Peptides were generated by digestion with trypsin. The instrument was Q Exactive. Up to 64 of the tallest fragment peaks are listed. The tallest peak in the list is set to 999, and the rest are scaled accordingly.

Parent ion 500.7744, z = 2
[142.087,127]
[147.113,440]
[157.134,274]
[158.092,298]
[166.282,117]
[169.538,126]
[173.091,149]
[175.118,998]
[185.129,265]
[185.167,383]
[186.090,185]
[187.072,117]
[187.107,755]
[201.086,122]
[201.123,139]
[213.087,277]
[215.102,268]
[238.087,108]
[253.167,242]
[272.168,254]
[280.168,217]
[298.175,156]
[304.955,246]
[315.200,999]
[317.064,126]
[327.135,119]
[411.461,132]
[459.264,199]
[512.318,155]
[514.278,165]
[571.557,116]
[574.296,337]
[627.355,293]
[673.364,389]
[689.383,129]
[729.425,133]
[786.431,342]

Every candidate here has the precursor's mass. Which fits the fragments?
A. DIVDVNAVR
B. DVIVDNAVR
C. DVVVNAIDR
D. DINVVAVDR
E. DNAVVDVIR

Selected: B, DVIVDNAVR.

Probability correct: 99%
Peaks accounted for: y1 at 175.118 | a2 at 187.107 | y6 at 673.364 | y5 at 574.296 | y1-NH3 at 158.092 | b2 at 215.102 | y4 at 459.264